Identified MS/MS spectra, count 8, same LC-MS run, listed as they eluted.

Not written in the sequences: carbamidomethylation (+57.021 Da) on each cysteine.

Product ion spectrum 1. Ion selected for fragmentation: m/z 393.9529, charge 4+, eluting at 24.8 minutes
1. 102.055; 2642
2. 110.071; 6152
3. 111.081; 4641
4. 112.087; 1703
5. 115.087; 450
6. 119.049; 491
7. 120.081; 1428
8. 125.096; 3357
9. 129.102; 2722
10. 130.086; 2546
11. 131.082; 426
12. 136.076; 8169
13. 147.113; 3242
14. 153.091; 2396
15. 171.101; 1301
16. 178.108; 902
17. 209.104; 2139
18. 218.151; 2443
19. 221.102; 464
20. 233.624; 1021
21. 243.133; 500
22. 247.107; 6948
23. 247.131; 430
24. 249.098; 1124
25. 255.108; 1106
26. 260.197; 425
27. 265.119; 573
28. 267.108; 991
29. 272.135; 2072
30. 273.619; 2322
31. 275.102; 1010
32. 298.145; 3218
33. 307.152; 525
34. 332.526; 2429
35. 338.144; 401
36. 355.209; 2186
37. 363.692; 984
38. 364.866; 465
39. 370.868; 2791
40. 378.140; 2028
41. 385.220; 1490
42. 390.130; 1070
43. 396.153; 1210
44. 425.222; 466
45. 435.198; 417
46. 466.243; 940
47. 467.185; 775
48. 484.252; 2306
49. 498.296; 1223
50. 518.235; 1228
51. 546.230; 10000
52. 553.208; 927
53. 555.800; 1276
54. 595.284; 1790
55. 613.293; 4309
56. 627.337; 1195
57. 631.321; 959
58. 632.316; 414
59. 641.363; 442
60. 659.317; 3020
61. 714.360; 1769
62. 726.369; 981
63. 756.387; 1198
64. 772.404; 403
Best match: [Acetyl]-KEYDRLLEEHAK (90%)
Modifications: acetylation on the N-terminus
Monoisotopic mass: 1571.7944 Da
Order taken from the database: K1-E2, R5-L6
Annotation: imm. Y 136.076 | imm. H 110.071 | y5 613.293 | y1 147.113 | y5-H2O²⁺ 298.145 | y9³⁺ 370.868 | y1-H2O 129.102 | imm. E 102.055 | y1-NH3 130.086 | y2 218.151 | y8³⁺ 332.526 | y4 484.252 | y3 355.209 | int. HA 209.104 | int. DR 272.135 | int. EEH-H2O 378.140 | y5-H2O 595.284 | imm. R-NH3 112.087 | int. DRL 385.220 | y9²⁺ 555.800 | int. EEH 396.153 | int. EH-H2O 249.098 | y4-H2O²⁺ 233.624 | int. EH 267.108 | y6²⁺ 363.692 | y4-H2O 466.243 | y3²⁺ 178.108 | int. EEHA 467.185 | y5²⁺ 307.152 | int. LE 243.133 | y10³⁺ 425.222 | int. YDR 435.198 | int. EHA 338.144

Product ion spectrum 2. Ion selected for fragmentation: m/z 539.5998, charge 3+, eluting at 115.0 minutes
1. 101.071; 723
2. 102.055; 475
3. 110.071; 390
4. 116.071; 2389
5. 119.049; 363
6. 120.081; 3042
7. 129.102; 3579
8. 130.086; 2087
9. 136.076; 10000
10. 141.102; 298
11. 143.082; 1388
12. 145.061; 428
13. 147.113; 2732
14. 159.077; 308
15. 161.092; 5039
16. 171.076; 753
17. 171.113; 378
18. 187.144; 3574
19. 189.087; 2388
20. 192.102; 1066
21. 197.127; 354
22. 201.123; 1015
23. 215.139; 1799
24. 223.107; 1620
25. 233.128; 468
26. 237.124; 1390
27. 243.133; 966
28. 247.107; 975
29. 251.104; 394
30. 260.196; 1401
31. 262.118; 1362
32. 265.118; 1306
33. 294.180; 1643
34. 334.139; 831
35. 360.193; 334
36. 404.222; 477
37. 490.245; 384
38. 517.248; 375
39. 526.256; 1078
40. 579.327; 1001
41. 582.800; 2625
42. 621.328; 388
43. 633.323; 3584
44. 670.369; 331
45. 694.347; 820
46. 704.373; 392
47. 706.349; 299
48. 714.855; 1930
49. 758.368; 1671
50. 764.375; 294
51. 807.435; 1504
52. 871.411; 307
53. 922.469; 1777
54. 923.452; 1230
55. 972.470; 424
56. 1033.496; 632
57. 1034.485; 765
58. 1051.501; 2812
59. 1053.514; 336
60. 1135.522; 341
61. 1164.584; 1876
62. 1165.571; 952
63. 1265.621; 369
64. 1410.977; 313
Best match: TSYTLEDLDREFK (99%)
Modifications: none
Monoisotopic mass: 1615.7730 Da
Order taken from the database: R10-E11
Annotation: imm. Y 136.076 | a2 161.092 | y10²⁺ 633.323 | y1-H2O 129.102 | int. TL-CO 187.144 | imm. F 120.081 | y8 1051.501 | y1 147.113 | y9²⁺ 582.800 | b2 189.087 | y1-NH3 130.086 | y11²⁺ 714.855 | y9 1164.584 | int. TL 215.139 | y7 922.469 | y12²⁺ 758.368 | y2 294.180 | int. SY-CO 223.107 | y6 807.435 | int. YT-CO 237.124 | int. YT 265.118 | b8 923.452 | y8²⁺ 526.256 | y4 579.327 | int. YT-H2O 247.107 | int. LE 243.133 | b3-H2O 334.139 | y5 694.347 | y8-NH3 1034.485 | b2-H2O 171.076 | y8-H2O 1033.496 | y6²⁺ 404.222 | imm. E 102.055 | int. SY 251.104 | y8-H2O²⁺ 517.248 | y10 1265.621 | int. TL-H2O 197.127 | y11-NH3²⁺ 706.349

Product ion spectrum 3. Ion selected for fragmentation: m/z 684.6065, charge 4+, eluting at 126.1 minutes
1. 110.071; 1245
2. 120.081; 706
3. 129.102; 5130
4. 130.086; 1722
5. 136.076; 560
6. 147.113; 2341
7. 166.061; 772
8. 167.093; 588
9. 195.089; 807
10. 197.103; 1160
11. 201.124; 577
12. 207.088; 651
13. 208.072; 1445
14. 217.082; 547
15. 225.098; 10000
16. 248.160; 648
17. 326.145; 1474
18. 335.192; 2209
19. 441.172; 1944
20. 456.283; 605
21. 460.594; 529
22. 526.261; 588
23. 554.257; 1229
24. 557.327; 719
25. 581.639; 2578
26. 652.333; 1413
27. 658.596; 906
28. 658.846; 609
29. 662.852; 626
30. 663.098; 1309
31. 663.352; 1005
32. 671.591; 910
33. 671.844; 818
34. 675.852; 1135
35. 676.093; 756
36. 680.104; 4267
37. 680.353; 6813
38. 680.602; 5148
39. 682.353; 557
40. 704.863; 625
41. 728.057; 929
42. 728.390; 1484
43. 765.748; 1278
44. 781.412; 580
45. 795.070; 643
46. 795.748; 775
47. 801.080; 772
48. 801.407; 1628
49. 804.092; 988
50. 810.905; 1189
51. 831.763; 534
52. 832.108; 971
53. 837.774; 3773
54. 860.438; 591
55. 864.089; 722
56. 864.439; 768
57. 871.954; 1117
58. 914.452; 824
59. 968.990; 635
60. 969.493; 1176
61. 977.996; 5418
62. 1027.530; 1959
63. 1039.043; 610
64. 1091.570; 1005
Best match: SHTDIKVPDFSEYRRLEVLDSTK (99%)
Modifications: none
Monoisotopic mass: 2734.3926 Da
Order taken from the database: S1-H2, P8-D9, F10-E12, Y13-D20
Annotation: b2 225.098 | precursor-NH3⁴⁺ 680.353 | y16²⁺ 977.996 | precursor-NH3⁴⁺ M+1 680.602 | y1-H2O 129.102 | precursor-H2O⁴⁺ 680.104 | y21³⁺ 837.774 | y14³⁺ 581.639 | y1 147.113 | y3 335.192 | y17²⁺ 1027.530 | b4 441.172 | y1-NH3 130.086 | y18³⁺ M+1 728.390 | b3 326.145 | y16³⁺ 652.333 | y19³⁺ 765.748 | imm. H 110.071 | b5 554.257 | y16-H2O²⁺ M+1 969.493 | a2 197.103 | y14²⁺ 871.954 | y18²⁺ 1091.570 | y20³⁺ 804.092 | y18³⁺ 728.057 | b20³⁺ 801.080 | imm. F 120.081 | b2-H2O 207.088 | y2 248.160 | y16-H2O²⁺ 968.990 | int. DIKV 456.283 | a5 526.261 | imm. Y 136.076 | b6 682.353 | int. TD 217.082 | y11³⁺ 460.594

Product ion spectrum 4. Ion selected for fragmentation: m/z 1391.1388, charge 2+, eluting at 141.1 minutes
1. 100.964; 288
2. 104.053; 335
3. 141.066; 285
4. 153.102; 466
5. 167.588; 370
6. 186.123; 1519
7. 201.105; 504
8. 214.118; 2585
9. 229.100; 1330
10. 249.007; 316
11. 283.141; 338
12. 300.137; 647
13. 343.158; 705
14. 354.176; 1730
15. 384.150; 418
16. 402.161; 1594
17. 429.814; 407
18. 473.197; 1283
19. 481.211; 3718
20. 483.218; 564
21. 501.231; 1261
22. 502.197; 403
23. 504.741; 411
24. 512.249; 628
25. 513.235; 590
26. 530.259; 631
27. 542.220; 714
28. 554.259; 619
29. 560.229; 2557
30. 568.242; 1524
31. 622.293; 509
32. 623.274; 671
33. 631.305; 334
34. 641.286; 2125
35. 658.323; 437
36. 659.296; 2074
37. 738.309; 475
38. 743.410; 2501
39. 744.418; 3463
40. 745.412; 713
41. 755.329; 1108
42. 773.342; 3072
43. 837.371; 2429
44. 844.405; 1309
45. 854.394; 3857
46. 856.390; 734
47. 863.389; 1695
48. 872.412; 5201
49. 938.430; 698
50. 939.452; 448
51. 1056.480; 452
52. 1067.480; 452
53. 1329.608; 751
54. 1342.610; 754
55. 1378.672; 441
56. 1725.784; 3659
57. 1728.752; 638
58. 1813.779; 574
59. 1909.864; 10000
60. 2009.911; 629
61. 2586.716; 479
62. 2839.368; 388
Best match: NVSAGTQDVPSPPSDYVERVDSPMAY (90%)
Modifications: none
Monoisotopic mass: 2780.2599 Da
Order taken from the database: N1-V2, S3-T6, P10-S11, P12-D15, Y16-V17, R19-D21, P23-Y26
Annotation: y17 1909.864 | b9 872.412 | b9-H2O 854.394 | y4 481.211 | y15 1725.784 | b8 773.342 | b2 214.118 | b7-NH3 641.286 | b4-H2O 354.176 | y15²⁺ 863.389 | int. GTQD 402.161 | y5 568.242 | a2 186.123 | int. PM 229.100 | b8-H2O 755.329 | y11 1329.608 | int. QDV 343.158 | y8 938.430 | int. PMA 300.137 | b6 530.259 | b6-H2O 512.249 | b6-NH3 513.235 | int. PM-CO 201.105 | y9 1067.480 | b11 1056.480 | b7 658.323 | b3-H2O 283.141 | imm. M 104.053

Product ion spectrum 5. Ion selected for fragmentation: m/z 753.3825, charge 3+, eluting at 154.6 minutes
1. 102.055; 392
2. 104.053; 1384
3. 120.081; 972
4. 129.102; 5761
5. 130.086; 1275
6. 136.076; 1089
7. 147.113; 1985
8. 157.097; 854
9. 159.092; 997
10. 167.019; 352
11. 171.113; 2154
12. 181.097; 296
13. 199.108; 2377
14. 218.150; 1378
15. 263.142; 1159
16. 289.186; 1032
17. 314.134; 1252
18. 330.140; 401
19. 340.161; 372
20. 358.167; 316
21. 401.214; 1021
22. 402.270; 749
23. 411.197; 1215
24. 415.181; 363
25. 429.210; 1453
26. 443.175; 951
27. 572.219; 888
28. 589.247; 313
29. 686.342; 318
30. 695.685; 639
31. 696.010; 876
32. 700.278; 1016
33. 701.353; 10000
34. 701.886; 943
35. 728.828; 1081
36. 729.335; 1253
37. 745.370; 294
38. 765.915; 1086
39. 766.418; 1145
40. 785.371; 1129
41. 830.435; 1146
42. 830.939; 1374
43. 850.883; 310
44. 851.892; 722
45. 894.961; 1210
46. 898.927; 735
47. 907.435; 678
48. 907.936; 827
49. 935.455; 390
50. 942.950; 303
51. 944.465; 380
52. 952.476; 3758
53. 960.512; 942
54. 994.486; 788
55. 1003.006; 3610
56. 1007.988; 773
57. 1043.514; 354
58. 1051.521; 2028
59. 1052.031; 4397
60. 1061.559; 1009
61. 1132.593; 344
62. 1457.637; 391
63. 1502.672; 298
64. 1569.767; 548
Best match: GVPTDEEQATGLEREIMLAAK (99%)
Modifications: none
Monoisotopic mass: 2257.1260 Da
Order taken from the database: G1-V2, A9-M17
Annotation: y19³⁺ 701.353 | a2 129.102 | y19²⁺ M+1 1052.031 | y17²⁺ 952.476 | y18²⁺ 1003.006 | y19²⁺ 1051.521 | y1 147.113 | imm. M 104.053 | y2 218.150 | y15²⁺ M+1 830.939 | y1-NH3 130.086 | int. PTD 314.134 | y16²⁺ 894.961 | y15²⁺ 830.435 | y14²⁺ M+1 766.418 | y14²⁺ 765.915 | y3 289.186 | int. PTDEEQ 700.278 | int. PTDE 443.175 | y13²⁺ 701.886 | int. PTDEE 572.219 | b2 157.097 | y18-NH3²⁺ 994.486 | y4 402.270 | imm. E 102.055

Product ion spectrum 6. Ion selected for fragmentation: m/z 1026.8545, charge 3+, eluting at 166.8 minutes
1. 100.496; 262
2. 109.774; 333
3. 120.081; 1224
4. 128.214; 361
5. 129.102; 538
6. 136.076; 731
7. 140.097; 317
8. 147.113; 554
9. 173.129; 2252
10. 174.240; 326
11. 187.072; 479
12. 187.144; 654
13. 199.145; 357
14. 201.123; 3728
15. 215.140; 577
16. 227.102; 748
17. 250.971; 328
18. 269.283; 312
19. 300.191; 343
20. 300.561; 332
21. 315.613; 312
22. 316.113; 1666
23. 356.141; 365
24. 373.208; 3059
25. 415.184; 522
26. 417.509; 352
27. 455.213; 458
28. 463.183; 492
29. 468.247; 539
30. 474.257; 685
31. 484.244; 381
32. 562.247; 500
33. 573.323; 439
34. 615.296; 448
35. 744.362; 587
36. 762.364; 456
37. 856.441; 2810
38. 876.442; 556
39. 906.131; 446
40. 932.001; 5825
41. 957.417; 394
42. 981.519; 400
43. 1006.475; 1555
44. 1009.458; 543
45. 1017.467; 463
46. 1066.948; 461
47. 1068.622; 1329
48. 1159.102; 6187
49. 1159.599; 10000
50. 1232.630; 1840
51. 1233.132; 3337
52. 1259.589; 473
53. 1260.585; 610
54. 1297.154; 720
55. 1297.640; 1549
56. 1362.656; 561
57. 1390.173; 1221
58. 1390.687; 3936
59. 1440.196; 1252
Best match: SLVGEEFPEEVPPRAEEITIPADVTPEK (90%)
Modifications: none
Monoisotopic mass: 3077.5445 Da
Order taken from the database: S1-L2, G4-E5, P8-E10, P12-I20, P21-D23, P26-E27
Annotation: y21²⁺ M+1 1159.599 | y21²⁺ 1159.102 | y17²⁺ 932.001 | y25²⁺ M+1 1390.687 | b2 201.123 | y22²⁺ M+1 1233.132 | y3 373.208 | y8 856.441 | a2 173.129 | y22²⁺ 1232.630 | int. GEE 316.113 | imm. F 120.081 | y25²⁺ 1390.173 | int. PE 227.102 | y23²⁺ 1297.154 | y4 474.257 | int. IT-CO 187.144 | b7-H2O 744.362 | int. IT 215.140 | y1 147.113 | b5-H2O 468.247 | y1-H2O 129.102 | int. VGEE 415.184 | int. GEEF 463.183 | int. GE 187.072 | int. PEEV 455.213 | b7 762.364 | b6 615.296 | y5 573.323 | y18²⁺ 981.519 | int. PADVT 484.244 | b3 300.191

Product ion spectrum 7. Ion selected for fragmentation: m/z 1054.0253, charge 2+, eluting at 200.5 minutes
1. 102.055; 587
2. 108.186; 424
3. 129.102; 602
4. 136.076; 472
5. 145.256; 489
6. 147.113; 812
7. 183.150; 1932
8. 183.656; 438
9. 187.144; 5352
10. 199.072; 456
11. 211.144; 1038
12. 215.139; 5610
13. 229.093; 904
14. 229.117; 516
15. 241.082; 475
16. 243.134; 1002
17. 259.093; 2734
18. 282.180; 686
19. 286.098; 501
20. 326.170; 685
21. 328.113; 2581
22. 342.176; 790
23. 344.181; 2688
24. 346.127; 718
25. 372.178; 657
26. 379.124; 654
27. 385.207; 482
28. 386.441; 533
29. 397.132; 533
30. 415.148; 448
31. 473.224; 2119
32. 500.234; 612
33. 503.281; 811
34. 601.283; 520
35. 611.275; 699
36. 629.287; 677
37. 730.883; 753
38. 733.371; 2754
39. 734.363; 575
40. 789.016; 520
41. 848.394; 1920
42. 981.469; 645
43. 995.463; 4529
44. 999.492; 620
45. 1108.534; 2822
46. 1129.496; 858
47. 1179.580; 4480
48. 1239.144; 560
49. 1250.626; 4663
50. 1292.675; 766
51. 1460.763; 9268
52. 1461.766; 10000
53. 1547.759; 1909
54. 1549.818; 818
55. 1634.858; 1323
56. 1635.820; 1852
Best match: TLEESSPIAAIFDTENLEK (99%)
Modifications: none
Monoisotopic mass: 2106.0368 Da
Order taken from the database: T1-L2, P7-I8, T14-E15, N16-E18
Annotation: y13 M+1 1461.766 | y13 1460.763 | b2 215.139 | a2 187.144 | y11 1250.626 | y8 995.463 | y10 1179.580 | y6 733.371 | int. EE 259.093 | b3 344.181 | b4 473.224 | int. PI-CO 183.150 | y7 848.394 | int. PI 211.144 | int. LE 243.134 | y1 147.113 | y4 503.281 | y13²⁺ 730.883 | int. PIA 282.180 | b3-H2O 326.170 | int. LEE 372.178 | b10 999.492 | y1-H2O 129.102 | imm. E 102.055 | int. SSPI 385.207 | int. EE-H2O 241.082

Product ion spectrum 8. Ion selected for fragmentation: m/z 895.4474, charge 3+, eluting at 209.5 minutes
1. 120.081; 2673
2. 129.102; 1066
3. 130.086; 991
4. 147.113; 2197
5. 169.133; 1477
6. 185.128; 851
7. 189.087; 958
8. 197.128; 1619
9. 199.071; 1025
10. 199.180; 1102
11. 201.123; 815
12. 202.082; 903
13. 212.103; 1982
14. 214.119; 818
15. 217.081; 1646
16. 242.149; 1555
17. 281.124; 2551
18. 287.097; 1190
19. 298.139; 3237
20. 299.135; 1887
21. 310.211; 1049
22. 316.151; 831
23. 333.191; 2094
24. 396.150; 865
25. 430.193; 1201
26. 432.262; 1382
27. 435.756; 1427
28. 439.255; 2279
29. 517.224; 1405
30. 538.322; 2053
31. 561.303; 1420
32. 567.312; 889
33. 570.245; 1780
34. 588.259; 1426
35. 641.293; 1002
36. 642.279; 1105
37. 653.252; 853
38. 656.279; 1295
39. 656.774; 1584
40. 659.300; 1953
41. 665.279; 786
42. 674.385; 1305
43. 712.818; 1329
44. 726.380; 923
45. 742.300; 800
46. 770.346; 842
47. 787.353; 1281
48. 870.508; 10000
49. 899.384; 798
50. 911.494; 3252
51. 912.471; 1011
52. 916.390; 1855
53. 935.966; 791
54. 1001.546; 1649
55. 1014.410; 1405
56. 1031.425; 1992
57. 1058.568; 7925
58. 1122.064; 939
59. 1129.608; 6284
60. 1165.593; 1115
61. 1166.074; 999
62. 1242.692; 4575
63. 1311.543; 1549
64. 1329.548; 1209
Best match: DTVNSAAQEDPNSIIAGMPVLEVWK (99%)
Modifications: none
Monoisotopic mass: 2683.3163 Da
Order taken from the database: D1-T2, P11-S13, P19-V20
Annotation: y7 870.508 | y9 1058.568 | y10 1129.608 | y11 1242.692 | b3-H2O 298.139 | int. PNS-H2O 281.124 | int. PVLE 439.255 | y1 147.113 | y2 333.191 | int. PVLEV 538.322 | b10 1031.425 | int. PN 212.103 | b7 659.300 | int. PNS 299.135 | b9 916.390 | b6-H2O 570.245 | y8 1001.546 | b2 217.081 | int. PV 197.128 | int. IAG 242.149 | b13-H2O 1311.543 | int. PV-CO 169.133 | y7²⁺ 435.756 | b6 588.259 | y4 561.303 | b5 517.224 | b10-NH3 1014.410 | y3 432.262 | y5 674.385 | b8 787.353 | b13 1329.548 | b4 430.193 | b7-NH3 642.279 | y1-H2O 129.102 | int. PVL 310.211 | b2-H2O 199.071 | b7-H2O 641.293 | y1-NH3 130.086 | a2 189.087 | int. NS 202.082 | int. IA 185.128 | b3 316.151 | int. VN 214.119 | int. TV 201.123 | b9-NH3 899.384

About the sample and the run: Material from Homo sapiens was analysed. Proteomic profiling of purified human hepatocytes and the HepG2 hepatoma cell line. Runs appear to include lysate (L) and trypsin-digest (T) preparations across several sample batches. Sample details: method: Q Exactive, LC-MS/MS. Fragmentation = HCD.